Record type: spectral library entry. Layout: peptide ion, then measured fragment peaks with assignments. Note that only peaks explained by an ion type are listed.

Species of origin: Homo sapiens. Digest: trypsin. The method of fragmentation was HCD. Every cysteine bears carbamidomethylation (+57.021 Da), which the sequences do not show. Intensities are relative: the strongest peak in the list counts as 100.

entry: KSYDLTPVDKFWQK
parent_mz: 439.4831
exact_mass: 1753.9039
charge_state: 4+
msms:
- {Mz: 120.081, ab: 11, ion: "immonium F"}
- {Mz: 129.102, ab: 39, ion: "y1-H2O"}
- {Mz: 130.086, ab: 13, ion: "y1-NH3"}
- {Mz: 136.076, ab: 9, ion: "immonium Y"}
- {Mz: 147.113, ab: 17, ion: "y1"}
- {Mz: 159.092, ab: 18, ion: "immonium W"}
- {Mz: 169.134, ab: 55, ion: "internal-PV-CO"}
- {Mz: 197.128, ab: 14, ion: "internal-PV"}
- {Mz: 244.130, ab: 7, ion: "internal-DK"}
- {Mz: 257.161, ab: 6, ion: "y2-H2O"}
- {Mz: 258.144, ab: 3, ion: "y2-NH3"}
- {Mz: 275.171, ab: 5, ion: "y2"}
- {Mz: 312.156, ab: 11, ion: "internal-PVD"}
- {Mz: 349.859, ab: 41, ion: "y8^3"}
- {Mz: 354.681, ab: 4, ion: "b6^2"}
- {Mz: 361.188, ab: 6, ion: "b3-H2O"}
- {Mz: 366.129, ab: 10, ion: "internal-SYD"}
- {Mz: 368.711, ab: 3, ion: "y5^2"}
- {Mz: 379.199, ab: 9, ion: "b3"}
- {Mz: 426.223, ab: 12, ion: "y6^2"}
- {Mz: 461.252, ab: 14, ion: "y3"}
- {Mz: 475.759, ab: 15, ion: "y7^2"}
- {Mz: 494.225, ab: 45, ion: "b4"}
- {Mz: 515.281, ab: 3, ion: "y8-H2O^2"}
- {Mz: 515.774, ab: 4, ion: "y8-NH3^2"}
- {Mz: 524.285, ab: 100, ion: "y8^2"}
- {Mz: 565.803, ab: 3, ion: "y9-H2O^2"}
- {Mz: 577.274, ab: 3, ion: "internal-DKFW"}
- {Mz: 579.314, ab: 10, ion: "a5"}
- {Mz: 589.298, ab: 18, ion: "b5-H2O"}
- {Mz: 607.309, ab: 72, ion: "b5"}
- {Mz: 690.348, ab: 6, ion: "b6-H2O"}
- {Mz: 736.414, ab: 12, ion: "y5"}
- {Mz: 773.400, ab: 3, ion: "internal-PVDKFW"}
- {Mz: 834.417, ab: 8, ion: "y6-NH3"}
- {Mz: 851.441, ab: 40, ion: "y6"}
- {Mz: 950.511, ab: 19, ion: "y7"}
ID confidence: confident

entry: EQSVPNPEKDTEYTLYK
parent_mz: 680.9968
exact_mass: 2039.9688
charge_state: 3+
msms:
- {Mz: 129.102, ab: 52, ion: "y1-H2O"}
- {Mz: 136.076, ab: 54, ion: "immonium Y"}
- {Mz: 147.113, ab: 41, ion: "y1"}
- {Mz: 240.098, ab: 91, ion: "b2-H2O"}
- {Mz: 241.082, ab: 25, ion: "b2-NH3"}
- {Mz: 258.109, ab: 22, ion: "b2"}
- {Mz: 310.177, ab: 45, ion: "y2"}
- {Mz: 327.130, ab: 57, ion: "b3-H2O"}
- {Mz: 398.204, ab: 15, ion: "internal-SVPN"}
- {Mz: 524.310, ab: 15, ion: "y4"}
- {Mz: 693.844, ab: 100, ion: "y11^2"}
- {Mz: 750.867, ab: 20, ion: "y12^2"}
- {Mz: 799.386, ab: 48, ion: "y13^2"}
- {Mz: 799.894, ab: 62, ion: "y13^2 isotope"}
- {Mz: 892.445, ab: 15, ion: "y15^2"}
- {Mz: 917.459, ab: 22, ion: "y7"}
- {Mz: 1032.487, ab: 29, ion: "y8"}
- {Mz: 1160.580, ab: 30, ion: "y9"}
- {Mz: 1289.621, ab: 19, ion: "y10"}
- {Mz: 1386.675, ab: 56, ion: "y11"}
ID confidence: confident

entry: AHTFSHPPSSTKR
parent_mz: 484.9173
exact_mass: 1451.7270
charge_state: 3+
msms:
- {Mz: 110.072, ab: 38, ion: "immonium H"}
- {Mz: 175.119, ab: 16, ion: "y1"}
- {Mz: 181.108, ab: 19, ion: "a2"}
- {Mz: 209.103, ab: 76, ion: "b2"}
- {Mz: 338.192, ab: 9, ion: "y6^2"}
- {Mz: 386.719, ab: 100, ion: "y7^2"}
- {Mz: 461.234, ab: 5, ion: "y12^3"}
- {Mz: 478.913, ab: 18, ion: "p-H2O^3"}
- {Mz: 479.244, ab: 42, ion: "p-NH3^3"}
- {Mz: 498.762, ab: 5, ion: "y9^2"}
- {Mz: 572.298, ab: 8, ion: "y10^2"}
- {Mz: 578.319, ab: 5, ion: "y5"}
- {Mz: 622.822, ab: 42, ion: "y11^2"}
- {Mz: 653.313, ab: 6, ion: "a6"}
- {Mz: 663.299, ab: 18, ion: "b6-H2O"}
- {Mz: 675.378, ab: 41, ion: "y6"}
- {Mz: 681.312, ab: 7, ion: "b6"}
- {Mz: 772.430, ab: 47, ion: "y7"}
ID confidence: confident

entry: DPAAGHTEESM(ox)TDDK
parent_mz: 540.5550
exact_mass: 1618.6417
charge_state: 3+
msms:
- {Mz: 129.103, ab: 43, ion: "y1-H2O"}
- {Mz: 130.087, ab: 16, ion: "y1-NH3"}
- {Mz: 147.113, ab: 38, ion: "y1"}
- {Mz: 167.095, ab: 7, ion: "internal-GH-CO"}
- {Mz: 185.093, ab: 100, ion: "a2"}
- {Mz: 195.090, ab: 10, ion: "internal-GH"}
- {Mz: 213.087, ab: 37, ion: "b2"}
- {Mz: 262.141, ab: 65, ion: "y2"}
- {Mz: 284.126, ab: 36, ion: "b3"}
- {Mz: 337.162, ab: 11, ion: "internal-AAGH"}
- {Mz: 355.163, ab: 10, ion: "b4"}
- {Mz: 478.213, ab: 15, ion: "y4"}
- {Mz: 502.214, ab: 16, ion: "y14^3"}
- {Mz: 502.549, ab: 29, ion: "y14^3 isotope"}
- {Mz: 595.741, ab: 14, ion: "y10-H2O^2"}
- {Mz: 604.745, ab: 10, ion: "y10^2"}
- {Mz: 633.251, ab: 10, ion: "y11^2"}
- {Mz: 648.286, ab: 10, ion: "y6-CH4SO"}
- {Mz: 660.267, ab: 14, ion: "y12-NH3^2"}
- {Mz: 668.768, ab: 41, ion: "y12^2"}
- {Mz: 672.293, ab: 31, ion: "y13-CH4SO^2"}
- {Mz: 695.278, ab: 16, ion: "y13-H2O^2"}
- {Mz: 704.288, ab: 50, ion: "y13^2"}
- {Mz: 841.325, ab: 10, ion: "y7"}
- {Mz: 970.366, ab: 15, ion: "y8"}
- {Mz: 1071.427, ab: 32, ion: "y9"}
ID confidence: confident

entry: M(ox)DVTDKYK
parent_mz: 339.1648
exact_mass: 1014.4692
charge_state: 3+
msms:
- {Mz: 129.103, ab: 71, ion: "y1-H2O"}
- {Mz: 130.087, ab: 22, ion: "y1-NH3"}
- {Mz: 136.076, ab: 25, ion: "immonium Y"}
- {Mz: 147.113, ab: 28, ion: "y1"}
- {Mz: 199.072, ab: 5, ion: "b2-CH4SO"}
- {Mz: 211.127, ab: 24, ion: "y3-NH3^2"}
- {Mz: 219.640, ab: 15, ion: "y3^2"}
- {Mz: 263.070, ab: 5, ion: "b2"}
- {Mz: 268.642, ab: 4, ion: "y4-NH3^2"}
- {Mz: 277.153, ab: 20, ion: "y4^2"}
- {Mz: 292.167, ab: 12, ion: "y2-H2O"}
- {Mz: 293.150, ab: 5, ion: "y2-NH3"}
- {Mz: 298.141, ab: 26, ion: "b3-CH4SO"}
- {Mz: 310.178, ab: 53, ion: "y2"}
- {Mz: 317.832, ab: 100, ion: "p-CH4SO^3"}
- {Mz: 327.677, ab: 40, ion: "y5^2"}
- {Mz: 333.489, ab: 7, ion: "p-NH3^3"}
- {Mz: 345.177, ab: 5, ion: "internal-TDK"}
- {Mz: 377.212, ab: 7, ion: "y6^2"}
- {Mz: 399.188, ab: 11, ion: "b4-CH4SO"}
- {Mz: 407.194, ab: 4, ion: "internal-DKY"}
- {Mz: 438.273, ab: 18, ion: "y3"}
- {Mz: 508.243, ab: 8, ion: "p^2"}
- {Mz: 514.217, ab: 13, ion: "b5-CH4SO"}
- {Mz: 535.288, ab: 4, ion: "y4-H2O"}
- {Mz: 553.300, ab: 23, ion: "y4"}
- {Mz: 636.334, ab: 6, ion: "y5-H2O"}
- {Mz: 654.349, ab: 32, ion: "y5"}
ID confidence: confident